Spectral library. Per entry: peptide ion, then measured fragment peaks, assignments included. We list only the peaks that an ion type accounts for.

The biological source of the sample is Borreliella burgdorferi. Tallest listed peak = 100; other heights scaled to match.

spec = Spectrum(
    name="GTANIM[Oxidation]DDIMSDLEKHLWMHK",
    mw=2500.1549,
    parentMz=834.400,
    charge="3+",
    productMz=np.array([129.104, 130.088, 141.068, 147.114, 212.105, 266.164, 284.174, 344.153, 415.218, 601.295, 714.380, 851.440, 1336.699, 1423.710, 1554.760]),
    int=np.array([100, 28, 9, 34, 15, 33, 48, 22, 27, 22, 18, 19, 12, 17, 14]),
    assignment=["y1-H2O", "y1-NH3", "b2-H2O", "y1", "b3-H2O", "y2-H2O", "y2", "b4", "y3", "y4", "y5", "y6", "y10", "y11", "y12"]
)
How sure: probable
Alternative assignments: GTANIMDDIM[Oxidation]SDLEKHLWMHK | unlikely